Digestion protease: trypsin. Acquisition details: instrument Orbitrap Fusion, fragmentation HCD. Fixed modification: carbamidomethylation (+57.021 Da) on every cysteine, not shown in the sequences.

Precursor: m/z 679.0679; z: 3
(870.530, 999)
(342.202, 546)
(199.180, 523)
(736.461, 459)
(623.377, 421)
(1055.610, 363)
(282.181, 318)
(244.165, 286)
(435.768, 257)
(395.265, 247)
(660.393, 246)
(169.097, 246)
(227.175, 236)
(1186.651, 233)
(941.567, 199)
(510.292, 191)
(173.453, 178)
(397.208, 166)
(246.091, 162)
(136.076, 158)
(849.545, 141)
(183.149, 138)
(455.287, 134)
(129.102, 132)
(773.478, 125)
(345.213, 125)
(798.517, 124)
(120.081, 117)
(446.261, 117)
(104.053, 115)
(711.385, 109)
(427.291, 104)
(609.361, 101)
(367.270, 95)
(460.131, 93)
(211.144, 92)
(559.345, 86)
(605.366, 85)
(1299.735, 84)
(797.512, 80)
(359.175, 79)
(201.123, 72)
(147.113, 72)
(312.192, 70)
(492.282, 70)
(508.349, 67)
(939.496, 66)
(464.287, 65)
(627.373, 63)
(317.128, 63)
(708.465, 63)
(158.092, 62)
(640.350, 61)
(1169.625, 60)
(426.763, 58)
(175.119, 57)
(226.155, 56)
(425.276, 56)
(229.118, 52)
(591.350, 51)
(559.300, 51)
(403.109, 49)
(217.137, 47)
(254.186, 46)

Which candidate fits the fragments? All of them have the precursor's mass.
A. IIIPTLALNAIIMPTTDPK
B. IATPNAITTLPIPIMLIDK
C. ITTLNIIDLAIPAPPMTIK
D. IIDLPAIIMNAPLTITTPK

IIDLPAIIMNAPLTITTPK, option D.

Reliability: 0.99
Fragment ions: 870.530 = y8; 342.202 = b3; 199.180 = a2; 736.461 = b7; 623.377 = b6; 1055.610 = y10; 282.181 = internal-LPA; 244.165 = y2; 435.768 = y8^2+; 395.265 = internal-LPAI; 660.393 = y6; 169.097 = internal-PA; 227.175 = b2; 1186.651 = y11; 941.567 = y9; 397.208 = internal-DLPA; 246.091 = internal-MN; 849.545 = b8; 183.149 = internal-LP-CO; 455.287 = b4; 129.102 = y1-H2O; 773.478 = y7; 345.213 = y3; 446.261 = y4; 104.053 = immonium M; 427.291 = a4; 211.144 = internal-LP; 559.345 = y5; 605.366 = b6-H2O; 1299.735 = y12; 359.175 = internal-IMN; 201.123 = internal-ID-CO; 147.113 = y1; 312.192 = internal-PLT; 627.373 = internal-PLTITT; 317.128 = internal-MNA; 708.465 = a7; 640.350 = internal-PAIIMN; 1169.625 = y11-NH3; 426.763 = y8-H2O^2+; 226.155 = y2-H2O; 425.276 = internal-PLTI; 229.118 = internal-ID